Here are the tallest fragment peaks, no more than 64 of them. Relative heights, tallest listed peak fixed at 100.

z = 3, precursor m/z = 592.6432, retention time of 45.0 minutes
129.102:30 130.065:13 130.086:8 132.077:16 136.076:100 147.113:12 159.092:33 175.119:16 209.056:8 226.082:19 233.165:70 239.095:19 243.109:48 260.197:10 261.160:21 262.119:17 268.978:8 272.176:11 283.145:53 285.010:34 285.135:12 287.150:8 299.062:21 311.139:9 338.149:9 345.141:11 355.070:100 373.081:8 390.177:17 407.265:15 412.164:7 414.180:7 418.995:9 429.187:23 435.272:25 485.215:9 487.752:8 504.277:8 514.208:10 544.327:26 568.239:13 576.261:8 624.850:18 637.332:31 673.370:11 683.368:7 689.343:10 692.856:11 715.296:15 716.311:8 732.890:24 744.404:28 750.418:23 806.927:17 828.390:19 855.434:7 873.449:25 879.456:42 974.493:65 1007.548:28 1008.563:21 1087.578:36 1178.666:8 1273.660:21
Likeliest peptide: IFNQWLTEAEHFLK
Match confidence: 99%
Modifications: none
Intensity explained: 40%
Bond coverage: 11 of 13
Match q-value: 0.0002
Observed mass: 1774.908 Da
Interpreted peaks: 233.165 = a2+ | 974.493 = y8+ | 1087.578 = y9+ | 159.092 = immonium W | 637.332 = y10++ | 129.102 = y1-H2O+ | 744.404 = y6+ | 544.327 = y4+ | 873.449 = y7+ | 429.187 = int. NQW | 1273.660 = y10+ | 261.160 = b2+ | 390.177 = int. FNQ | 407.265 = y3+ | 147.113 = y1+ | 692.856 = y11-NH3++ | 673.370 = y5+ | 260.197 = y2+ | 689.343 = b5+ | 485.215 = int. AEHF | 338.149 = int. AEH | 130.086 = y1-NH3+ | 487.752 = y8++ | 576.261 = int. FNQW | 855.434 = y7-H2O+ | 414.180 = int. EHF

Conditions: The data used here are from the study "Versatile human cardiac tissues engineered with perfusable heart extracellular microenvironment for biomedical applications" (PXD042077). The sample originates from Sus scrofa domesticus. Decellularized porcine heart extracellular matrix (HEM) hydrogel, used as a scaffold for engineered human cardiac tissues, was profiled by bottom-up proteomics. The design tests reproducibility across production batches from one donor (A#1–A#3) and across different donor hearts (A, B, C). Protein cleavage by trypsin. Recorded with HCD fragmentation (instrument: Q Exactive HF).